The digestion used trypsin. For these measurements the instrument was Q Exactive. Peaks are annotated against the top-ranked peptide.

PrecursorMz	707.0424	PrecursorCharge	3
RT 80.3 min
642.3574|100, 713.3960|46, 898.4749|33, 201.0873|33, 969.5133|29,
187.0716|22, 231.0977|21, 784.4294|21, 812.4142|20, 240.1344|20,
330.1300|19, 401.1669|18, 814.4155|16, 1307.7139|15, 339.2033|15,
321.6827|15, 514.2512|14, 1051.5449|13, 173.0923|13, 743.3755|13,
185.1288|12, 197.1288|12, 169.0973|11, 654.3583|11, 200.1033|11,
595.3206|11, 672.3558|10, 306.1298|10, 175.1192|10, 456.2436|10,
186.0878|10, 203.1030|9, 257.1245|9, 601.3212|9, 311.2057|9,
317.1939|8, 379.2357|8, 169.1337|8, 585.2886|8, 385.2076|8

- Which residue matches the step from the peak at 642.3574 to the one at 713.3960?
  The two peaks differ by 71.0386; this matches alanine (A), residue mass 71.0371.

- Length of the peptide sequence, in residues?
  Length: 22 residues.

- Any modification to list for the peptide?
  No, there is none to report.

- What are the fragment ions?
  y6+ 642.3574; y7+ 713.3960; y9+ 898.4749; b2+ 201.0873; y10+ 969.5133; y8+ 784.4294; b8+ 812.4142; int(PAA) 240.1344; b3+ 330.1300; b4+ 401.1669; y14+ 1307.7139; int(VPAA) 339.2033; y6++ 321.6827; b5+ 514.2512; b11+ 1051.5449; a2+ 173.0923; int(VP) 197.1288; int(PA) 169.0973; y14++ 654.3583; int(AQ) 200.1033; y1+ 175.1192; int(AN) 186.0878; int(ANA) 257.1245; y3+ 317.1939; int(VP-CO) 169.1337; b6+ 585.2886

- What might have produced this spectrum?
  AEEALAQVPAAVANAAPVEAAR [confident, 99%]
Further peaks fit a co-eluting peptide: ALAEAMGVAPVVTEG (2+, m/z 707.87): b2+ 185.1288; y3+ 306.1298; b4+ 385.2076; b5+ 456.2436; y6+ 601.3212; y7+ 672.3558; b8+ 743.3755; b9+ 814.4155